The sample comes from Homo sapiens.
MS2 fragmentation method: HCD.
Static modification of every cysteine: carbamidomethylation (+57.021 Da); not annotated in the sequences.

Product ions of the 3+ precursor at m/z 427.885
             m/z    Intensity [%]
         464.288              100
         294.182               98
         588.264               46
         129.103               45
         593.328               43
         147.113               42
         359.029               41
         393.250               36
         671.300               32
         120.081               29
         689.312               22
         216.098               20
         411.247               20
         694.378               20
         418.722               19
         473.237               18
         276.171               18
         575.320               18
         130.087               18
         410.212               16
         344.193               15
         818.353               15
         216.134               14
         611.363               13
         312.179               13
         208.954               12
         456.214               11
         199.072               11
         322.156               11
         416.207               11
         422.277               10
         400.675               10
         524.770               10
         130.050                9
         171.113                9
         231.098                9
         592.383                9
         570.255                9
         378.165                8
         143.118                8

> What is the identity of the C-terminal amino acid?
Lysine, K.

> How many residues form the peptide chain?
It contains 11 residues.

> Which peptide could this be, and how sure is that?
KSQEDTEAVFK - almost certain, 99%

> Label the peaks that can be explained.
120.08 F immonium, 129.10 y1-H2O, 130.09 y1-NH3, 143.12 internal AV-CO, 147.11 y1, 171.11 internal AV, 216.10 internal SQ, 216.13 b2, 231.10 internal TE, 276.17 y2-H2O, 294.18 y2, 344.19 b3, 393.25 y3, 400.68 b7-H2O²⁺, 456.21 b4-NH3, 464.29 y4, 473.24 b4, 570.26 b5-H2O, 575.32 y5-H2O, 588.26 b5, 593.33 y5, 671.30 b6-H2O, 689.31 b6, 694.38 y6, 818.35 b7

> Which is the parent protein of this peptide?
U3 small nucleolar RNA-associated protein 6 homolog (UTP6, Q9NYH9), residues 452 to 462.

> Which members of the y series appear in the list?
y1, y2, y3, y4, y5 and y6.